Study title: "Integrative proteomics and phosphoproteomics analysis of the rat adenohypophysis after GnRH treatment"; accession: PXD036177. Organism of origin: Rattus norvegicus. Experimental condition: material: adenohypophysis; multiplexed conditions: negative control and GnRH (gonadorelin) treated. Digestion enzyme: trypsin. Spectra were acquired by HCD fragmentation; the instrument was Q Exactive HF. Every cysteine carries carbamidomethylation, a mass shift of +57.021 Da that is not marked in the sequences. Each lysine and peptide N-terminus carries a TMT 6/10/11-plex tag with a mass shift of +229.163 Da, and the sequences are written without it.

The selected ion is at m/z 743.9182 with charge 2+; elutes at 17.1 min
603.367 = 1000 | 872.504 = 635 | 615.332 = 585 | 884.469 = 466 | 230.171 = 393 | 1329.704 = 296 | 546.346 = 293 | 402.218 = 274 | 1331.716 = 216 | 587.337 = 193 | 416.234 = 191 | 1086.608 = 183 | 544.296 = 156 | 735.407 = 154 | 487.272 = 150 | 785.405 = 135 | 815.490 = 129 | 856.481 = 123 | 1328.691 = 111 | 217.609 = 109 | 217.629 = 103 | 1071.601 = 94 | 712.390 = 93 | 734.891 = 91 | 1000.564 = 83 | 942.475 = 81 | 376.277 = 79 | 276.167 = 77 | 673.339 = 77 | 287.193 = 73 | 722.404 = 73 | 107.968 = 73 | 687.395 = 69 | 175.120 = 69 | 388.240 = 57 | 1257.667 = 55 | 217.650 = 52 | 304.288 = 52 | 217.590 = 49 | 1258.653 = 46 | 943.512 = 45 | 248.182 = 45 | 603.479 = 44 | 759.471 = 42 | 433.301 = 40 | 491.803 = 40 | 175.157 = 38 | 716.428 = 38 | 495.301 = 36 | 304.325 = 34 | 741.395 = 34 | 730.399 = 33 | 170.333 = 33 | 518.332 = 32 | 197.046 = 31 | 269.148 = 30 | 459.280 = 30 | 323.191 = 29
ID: GEAGAP(+15.99)GVP(+15.99)GGK (0.75)
Peak assignments:
603.367 = 1000 "y(4)" | 872.504 = 635 "y(7)" | 615.332 = 585 "b(5)" | 884.469 = 466 "b(8)" | 230.171 = 393 "tag ion" | 1329.704 = 296 "unassigned" | 546.346 = 293 "unassigned" | 402.218 = 274 "unassigned" | 1331.716 = 216 "unassigned" | 587.337 = 193 "a(5)" | 416.234 = 191 "b(2)" | 1086.608 = 183 "unassigned" | 544.296 = 156 "b(4)" | 735.407 = 154 "precursor-NH3++" | 487.272 = 150 "b(3)" | 785.405 = 135 "b(7)" | 815.490 = 129 "unassigned" | 856.481 = 123 "a(8)" | 1328.691 = 111 "unassigned" | 217.609 = 109 "unassigned" | 217.629 = 103 "unassigned" | 1071.601 = 94 "y(10)" | 712.390 = 93 "unassigned" | 734.891 = 91 "unassigned" | 1000.564 = 83 "y(9)" | 942.475 = 81 "unassigned" | 376.277 = 79 "y(1)" | 276.167 = 77 "unassigned" | 673.339 = 77 "unassigned" | 287.193 = 73 "b(1)" | 722.404 = 73 "unassigned" | 107.968 = 73 "unassigned" | 687.395 = 69 "unassigned" | 175.120 = 69 "unassigned" | 388.240 = 57 "a(2)" | 1257.667 = 55 "unassigned" | 217.650 = 52 "unassigned" | 304.288 = 52 "unassigned" | 217.590 = 49 "unassigned" | 1258.653 = 46 "unassigned" | 943.512 = 45 "unassigned" | 248.182 = 45 "unassigned" | 603.479 = 44 "unassigned" | 759.471 = 42 "unassigned" | 433.301 = 40 "y(2)" | 491.803 = 40 "unassigned" | 175.157 = 38 "unassigned" | 716.428 = 38 "unassigned" | 495.301 = 36 "unassigned" | 304.325 = 34 "unassigned" | 741.395 = 34 "unassigned" | 730.399 = 33 "unassigned" | 170.333 = 33 "unassigned" | 518.332 = 32 "unassigned" | 197.046 = 31 "unassigned" | 269.148 = 30 "unassigned" | 459.280 = 30 "a(3)" | 323.191 = 29 "unassigned"